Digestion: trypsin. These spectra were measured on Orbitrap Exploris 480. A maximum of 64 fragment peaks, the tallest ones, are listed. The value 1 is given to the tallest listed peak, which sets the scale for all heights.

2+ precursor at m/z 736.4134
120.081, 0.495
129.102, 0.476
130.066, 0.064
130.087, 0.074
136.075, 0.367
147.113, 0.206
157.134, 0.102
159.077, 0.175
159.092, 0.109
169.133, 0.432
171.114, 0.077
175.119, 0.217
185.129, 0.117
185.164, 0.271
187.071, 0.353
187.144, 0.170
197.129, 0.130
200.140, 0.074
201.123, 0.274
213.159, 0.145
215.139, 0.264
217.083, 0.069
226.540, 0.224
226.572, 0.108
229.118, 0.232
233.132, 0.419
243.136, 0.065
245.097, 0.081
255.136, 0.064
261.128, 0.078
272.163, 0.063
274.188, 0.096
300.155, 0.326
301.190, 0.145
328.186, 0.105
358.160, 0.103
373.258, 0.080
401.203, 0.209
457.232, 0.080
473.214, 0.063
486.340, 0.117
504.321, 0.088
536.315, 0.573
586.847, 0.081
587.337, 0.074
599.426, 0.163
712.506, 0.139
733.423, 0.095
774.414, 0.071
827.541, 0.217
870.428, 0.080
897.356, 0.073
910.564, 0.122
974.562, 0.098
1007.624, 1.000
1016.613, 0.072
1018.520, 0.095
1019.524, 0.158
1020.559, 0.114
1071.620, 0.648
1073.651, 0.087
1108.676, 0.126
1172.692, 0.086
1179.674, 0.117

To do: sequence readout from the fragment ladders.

The 2+ precursor at m/z 736.4134 corresponds to a neutral mass of 1470.812 Da.

y fragments, read from the C-terminus, starting with one water and one proton (19.018):
y1 175.119: +156.101 = R
y2 274.188: +99.069 = V
y3 373.258: +99.070 = V
y4 486.340: +113.082 = L/I
y5 599.426: +113.086 = L/I
y6 712.506: +113.080 = L/I
y7 827.541: +115.035 = D
y8 974.562: +147.021 = M(+15.99)
y9 1071.620: +97.058 = P
Mass difference, last y ion to MH+: 400.20 = residues not identified by this step

b ladder, read from the N-terminal end, beginning with a proton (1.007):
b? 187.071: +186.064 = tentatively W, or A + D, or E + G, order unknown
b? 300.155: +113.084 = L/I
b? 401.203: +101.048 = T

Together the steps give (186.064 Da)LTPM(ox)DLLLVVR, with each open stretch written as its mass. L = Leu or Ile.

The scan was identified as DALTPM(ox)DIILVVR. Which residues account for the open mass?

186.064: DA, 186.064 by calculation
Its calculated mass is 1470.812 Da, and the precursor gives 1470.812.

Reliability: 99%
Marked peaks:
159.08 → a2
175.12 → y1
187.07 → b2
272.16 → a3
274.19 → y2
300.16 → b3
373.26 → y3
401.20 → b4
486.34 → y4
536.32 → y9++
586.85 → y10++
599.43 → y5
712.51 → y6
827.54 → y7
974.56 → y8
1007.62 → y9-CH4SO
1071.62 → y9
1108.68 → y10-CH4SO